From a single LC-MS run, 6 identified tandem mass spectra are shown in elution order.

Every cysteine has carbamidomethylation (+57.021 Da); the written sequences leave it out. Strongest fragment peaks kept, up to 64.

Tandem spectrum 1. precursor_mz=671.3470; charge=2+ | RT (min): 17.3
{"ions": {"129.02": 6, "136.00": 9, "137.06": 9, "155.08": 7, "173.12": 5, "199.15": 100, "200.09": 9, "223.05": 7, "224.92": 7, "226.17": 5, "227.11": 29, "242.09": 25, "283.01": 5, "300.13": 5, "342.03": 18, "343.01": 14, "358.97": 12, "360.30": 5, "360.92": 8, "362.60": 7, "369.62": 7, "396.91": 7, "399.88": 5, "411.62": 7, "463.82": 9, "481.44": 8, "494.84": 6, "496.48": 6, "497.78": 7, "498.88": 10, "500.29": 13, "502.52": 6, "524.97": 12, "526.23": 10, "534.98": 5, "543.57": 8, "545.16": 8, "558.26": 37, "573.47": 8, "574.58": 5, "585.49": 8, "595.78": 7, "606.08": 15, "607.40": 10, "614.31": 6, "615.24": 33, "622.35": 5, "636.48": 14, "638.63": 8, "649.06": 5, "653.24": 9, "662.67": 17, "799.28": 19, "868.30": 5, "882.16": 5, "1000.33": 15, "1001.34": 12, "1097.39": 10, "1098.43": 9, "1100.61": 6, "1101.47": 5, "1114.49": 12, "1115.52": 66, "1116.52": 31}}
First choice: IIDSNYK[Label:13C(6)15N(2)]EESK[Label:13C(6)15N(2)]
Match probability: 0.99
Explained peaks: imm Y = 136.00, y1-18 = 137.06, y1 = 155.08, a2 = 199.15, b2 = 227.11, y2 = 242.09, b3 = 342.03, y4 = 500.29, b5-17 = 526.23, y9^2 = 558.26, y10^2 = 615.24, y5 = 636.48, y6 = 799.28, y8 = 1000.33, y9-18 = 1097.39, b9 = 1100.61, y9 = 1115.52, y9 iso1 = 1116.52

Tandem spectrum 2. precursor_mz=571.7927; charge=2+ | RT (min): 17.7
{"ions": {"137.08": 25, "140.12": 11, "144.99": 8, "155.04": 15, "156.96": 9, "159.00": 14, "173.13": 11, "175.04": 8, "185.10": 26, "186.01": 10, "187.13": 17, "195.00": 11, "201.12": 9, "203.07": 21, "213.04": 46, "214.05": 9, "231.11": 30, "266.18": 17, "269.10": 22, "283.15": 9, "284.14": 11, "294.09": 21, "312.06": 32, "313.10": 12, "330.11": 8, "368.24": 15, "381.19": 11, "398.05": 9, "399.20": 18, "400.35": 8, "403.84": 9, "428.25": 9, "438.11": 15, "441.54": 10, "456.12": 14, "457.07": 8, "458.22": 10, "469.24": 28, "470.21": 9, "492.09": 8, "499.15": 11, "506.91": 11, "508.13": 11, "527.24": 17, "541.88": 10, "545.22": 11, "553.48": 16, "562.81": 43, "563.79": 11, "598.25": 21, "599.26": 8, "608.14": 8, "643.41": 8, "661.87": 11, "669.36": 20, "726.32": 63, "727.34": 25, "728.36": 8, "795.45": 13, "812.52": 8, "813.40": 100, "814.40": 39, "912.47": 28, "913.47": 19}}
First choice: ETVSGAETVNK[Label:13C(6)15N(2)]
Match probability: 0.99
Explained peaks: y1-18 = 137.08, y1 = 155.04, a2 = 203.07, b2-18 = 213.04, b2 = 231.11, y2 = 269.10, b3-18 = 312.06, b3 = 330.11, y3 = 368.24, b4-18 = 399.20, y4 = 469.24, y4 iso1 = 470.21, b6-18 = 527.24, b6 = 545.22, precursor-18^2 = 562.81, y5 = 598.25, y5 iso1 = 599.26, y6 = 669.36, y7 = 726.32, y7 iso1 = 727.34, y8 = 813.40, y8 iso1 = 814.40, y9 = 912.47, y9 iso1 = 913.47

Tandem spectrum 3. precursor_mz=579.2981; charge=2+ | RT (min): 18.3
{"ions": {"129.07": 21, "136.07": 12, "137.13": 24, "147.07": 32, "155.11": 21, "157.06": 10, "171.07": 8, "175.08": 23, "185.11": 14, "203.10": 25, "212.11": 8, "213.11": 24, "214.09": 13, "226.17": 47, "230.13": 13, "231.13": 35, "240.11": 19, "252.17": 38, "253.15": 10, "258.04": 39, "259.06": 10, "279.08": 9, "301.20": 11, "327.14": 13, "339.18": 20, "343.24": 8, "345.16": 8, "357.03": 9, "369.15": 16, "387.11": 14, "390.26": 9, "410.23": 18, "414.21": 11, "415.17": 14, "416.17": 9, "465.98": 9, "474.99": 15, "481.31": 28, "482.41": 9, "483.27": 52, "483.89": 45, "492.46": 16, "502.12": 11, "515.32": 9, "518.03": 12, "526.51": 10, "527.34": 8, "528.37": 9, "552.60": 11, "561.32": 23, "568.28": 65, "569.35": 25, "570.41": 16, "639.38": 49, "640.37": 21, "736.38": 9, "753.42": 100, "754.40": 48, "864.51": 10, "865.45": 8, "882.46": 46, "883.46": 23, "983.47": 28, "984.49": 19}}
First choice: SSTENASAAIAK[Label:13C(6)15N(2)]
Match probability: 0.99
Explained peaks: y1-18 = 137.13, a2 = 147.07, y1 = 155.11, b2-18 = 157.06, b2 = 175.08, y2 = 226.17, b3-18 = 258.04, y3 = 339.18, b4-18 = 387.11, y4 = 410.23, y5 = 481.31, y5 iso1 = 482.41, y10^2 = 492.46, b5-17 = 502.12, y6 = 568.28, y6 iso1 = 569.35, y7 = 639.38, y7 iso1 = 640.37, y8-17 = 736.38, y8 = 753.42, y8 iso1 = 754.40, y9 = 882.46, y9 iso1 = 883.46, y10 = 983.47, y10 iso1 = 984.49

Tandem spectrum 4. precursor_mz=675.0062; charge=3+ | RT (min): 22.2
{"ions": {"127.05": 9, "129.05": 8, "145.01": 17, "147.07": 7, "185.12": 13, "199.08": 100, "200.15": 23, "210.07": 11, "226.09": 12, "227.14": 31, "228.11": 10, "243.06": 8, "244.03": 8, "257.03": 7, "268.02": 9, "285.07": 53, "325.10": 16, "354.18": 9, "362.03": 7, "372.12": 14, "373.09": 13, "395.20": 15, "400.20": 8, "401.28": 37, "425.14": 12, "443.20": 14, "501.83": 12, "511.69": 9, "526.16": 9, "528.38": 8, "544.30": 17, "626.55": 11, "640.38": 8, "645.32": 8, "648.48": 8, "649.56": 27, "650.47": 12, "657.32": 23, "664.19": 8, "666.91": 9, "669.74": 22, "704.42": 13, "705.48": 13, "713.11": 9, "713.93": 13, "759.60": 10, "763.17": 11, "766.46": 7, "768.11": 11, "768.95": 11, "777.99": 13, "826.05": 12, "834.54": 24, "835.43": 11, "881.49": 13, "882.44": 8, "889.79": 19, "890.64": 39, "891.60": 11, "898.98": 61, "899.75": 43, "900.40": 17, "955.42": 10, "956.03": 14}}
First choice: KGVPSSGFMKLFSGSDSYK isolated at M+1
Match probability: 0.98
Explained peaks: y1-18 = 129.05, y1 = 147.07, y3^2 = 199.08, b3 = 285.07, b12^2 = 640.38, y12^2 = 705.48, y8 = 890.64, y8 iso1 = 891.60

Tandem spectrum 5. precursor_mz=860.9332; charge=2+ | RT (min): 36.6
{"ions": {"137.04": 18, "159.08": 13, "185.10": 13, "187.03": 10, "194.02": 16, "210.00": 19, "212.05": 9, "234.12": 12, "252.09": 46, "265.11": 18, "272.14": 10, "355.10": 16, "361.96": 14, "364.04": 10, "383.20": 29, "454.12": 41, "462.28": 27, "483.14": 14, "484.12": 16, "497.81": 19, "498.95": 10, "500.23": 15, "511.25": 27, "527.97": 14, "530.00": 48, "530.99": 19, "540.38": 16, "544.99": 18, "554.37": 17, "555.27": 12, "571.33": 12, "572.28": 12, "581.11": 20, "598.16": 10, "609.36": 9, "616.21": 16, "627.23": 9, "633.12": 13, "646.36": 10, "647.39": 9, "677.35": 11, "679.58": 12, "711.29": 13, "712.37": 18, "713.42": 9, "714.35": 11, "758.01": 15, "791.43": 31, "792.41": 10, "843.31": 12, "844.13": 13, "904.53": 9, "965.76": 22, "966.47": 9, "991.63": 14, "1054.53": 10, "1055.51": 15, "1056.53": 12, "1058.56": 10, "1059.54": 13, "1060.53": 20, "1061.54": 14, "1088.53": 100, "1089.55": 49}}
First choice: STTDNNPSINTNPLPK[Label:13C(6)15N(2)]
Match probability: 0.90
Explained peaks: y1-18 = 137.04, y2-18 = 234.12, y2 = 252.09, b3-18 = 272.14, y4 = 462.28, y10^2 = 544.99, b6-17 = 616.21, b6 = 633.12, y6 = 677.35, b7-18 = 712.37, b7-18 iso1 = 713.42, y7 = 791.43, y7 iso1 = 792.41, y8 = 904.53, y9 = 991.63, y10 = 1088.53, y10 iso1 = 1089.55

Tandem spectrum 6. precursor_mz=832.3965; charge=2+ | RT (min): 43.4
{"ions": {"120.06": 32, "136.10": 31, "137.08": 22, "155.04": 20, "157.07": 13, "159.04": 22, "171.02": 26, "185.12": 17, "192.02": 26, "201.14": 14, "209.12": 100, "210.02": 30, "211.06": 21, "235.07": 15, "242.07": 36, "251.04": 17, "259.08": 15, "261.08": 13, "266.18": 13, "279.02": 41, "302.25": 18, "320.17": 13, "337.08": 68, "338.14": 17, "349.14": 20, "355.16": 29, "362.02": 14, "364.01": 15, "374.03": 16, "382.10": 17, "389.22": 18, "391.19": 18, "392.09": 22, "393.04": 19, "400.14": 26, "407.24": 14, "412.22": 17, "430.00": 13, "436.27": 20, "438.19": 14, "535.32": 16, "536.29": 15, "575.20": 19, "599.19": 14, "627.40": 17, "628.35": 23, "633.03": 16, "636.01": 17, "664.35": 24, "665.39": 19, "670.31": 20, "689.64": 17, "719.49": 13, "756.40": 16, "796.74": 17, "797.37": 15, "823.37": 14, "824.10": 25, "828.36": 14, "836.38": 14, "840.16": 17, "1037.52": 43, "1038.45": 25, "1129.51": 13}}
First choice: AHQVVEDGYEFFSK[Label:13C(6)15N(2)]
Match probability: 0.99
Explained peaks: imm F = 120.06, imm Y = 136.10, y1 = 155.04, b2 = 209.12, y2 = 242.07, b3-17 = 320.17, b3 = 337.08, y3 = 389.22, b4 = 436.27, b5 = 535.32, y4 = 536.29, b6 = 664.35, y5 = 665.39, precursor-18^2 = 823.37, y6 = 828.36, b8 = 836.38, y9 = 1129.51

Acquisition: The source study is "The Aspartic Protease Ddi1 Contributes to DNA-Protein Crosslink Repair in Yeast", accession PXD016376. The analysed material came from Saccharomyces cerevisiae. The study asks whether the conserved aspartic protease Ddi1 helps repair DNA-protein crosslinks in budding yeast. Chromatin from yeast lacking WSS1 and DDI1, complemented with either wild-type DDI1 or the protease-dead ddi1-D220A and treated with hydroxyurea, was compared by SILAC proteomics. The sample: material: chromatin fraction. The digestion used trypsin. Instrument: Orbitrap Fusion (fragmentation by HCD). Low-resolution MS/MS; allow 0.5 m/z on fragment masses.